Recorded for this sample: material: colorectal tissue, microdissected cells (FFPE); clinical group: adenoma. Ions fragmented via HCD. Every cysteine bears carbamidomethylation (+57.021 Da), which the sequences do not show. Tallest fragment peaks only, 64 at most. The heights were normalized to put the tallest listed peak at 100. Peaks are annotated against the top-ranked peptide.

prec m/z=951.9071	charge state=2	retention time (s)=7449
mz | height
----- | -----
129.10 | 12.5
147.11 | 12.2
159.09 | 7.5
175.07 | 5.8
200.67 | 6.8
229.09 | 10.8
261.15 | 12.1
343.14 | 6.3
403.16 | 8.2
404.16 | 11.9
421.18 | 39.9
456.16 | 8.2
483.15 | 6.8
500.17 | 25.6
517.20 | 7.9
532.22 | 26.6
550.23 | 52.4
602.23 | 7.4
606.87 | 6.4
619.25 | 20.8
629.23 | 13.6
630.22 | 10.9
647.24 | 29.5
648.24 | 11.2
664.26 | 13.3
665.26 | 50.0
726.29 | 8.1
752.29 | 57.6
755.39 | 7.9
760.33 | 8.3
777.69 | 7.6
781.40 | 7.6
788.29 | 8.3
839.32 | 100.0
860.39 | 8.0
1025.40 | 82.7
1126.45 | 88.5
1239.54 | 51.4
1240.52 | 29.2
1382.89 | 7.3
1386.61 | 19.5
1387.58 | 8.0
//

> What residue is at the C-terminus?
K, lysine.

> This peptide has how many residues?
Peptide length = 16 residues.

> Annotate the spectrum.
147.11 -> y1, 261.15 -> y2, 421.18 -> y3, 550.23 -> y4, 665.26 -> y5, 752.29 -> y6, 839.32 -> y7, 1025.40 -> y8, 1126.45 -> y9, 1239.54 -> y10, 1386.61 -> y11, 175.07 -> b2, 403.16 -> b4, 517.20 -> b5, 129.10 -> y1-H2O, 404.16 -> y3-NH3, 532.22 -> y4-H2O, 648.24 -> y5-NH3, 500.17 -> b5-NH3, 647.24 -> b6-NH3, 760.33 -> b7-NH3, 860.39 -> b8-H2O, 229.09 -> NN internal, 343.14 -> NNN internal, 159.09 -> imm. W

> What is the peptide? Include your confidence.
SSNNNFLTWSSN[+0.9840]ECNK
Estimated confidence: 99%
Close rivals: none found

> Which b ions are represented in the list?
b2, b4 and b5.